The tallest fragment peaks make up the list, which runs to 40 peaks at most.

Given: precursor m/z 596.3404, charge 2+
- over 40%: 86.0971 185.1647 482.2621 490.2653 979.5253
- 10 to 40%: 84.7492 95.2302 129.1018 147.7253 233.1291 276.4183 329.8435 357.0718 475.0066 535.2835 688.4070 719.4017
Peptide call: IVPYNTQTKK
Est. probability: 60%
Alternatives: another sequence or form 40%
Precursor neutral mass: 1190.666 Da
Fragment ions: 86.0971: Imm-L/I, 129.1018: y(1)-H2O, 185.1647: a(2), 490.2653: y(8)++, 719.4017: y(6), 979.5253: y(8)

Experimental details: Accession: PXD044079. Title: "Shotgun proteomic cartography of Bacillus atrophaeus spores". The sample was obtained from Bacillus atrophaeus ATCC 9372. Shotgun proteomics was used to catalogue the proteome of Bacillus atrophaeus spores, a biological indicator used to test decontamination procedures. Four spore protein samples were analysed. Recorded for this sample: strain: ATCC 9372; material: spores; extract: SDS-PAGE single band, trypsin digest. Digest: trypsin. The experiment used Q Exactive HF as its mass spectrometer.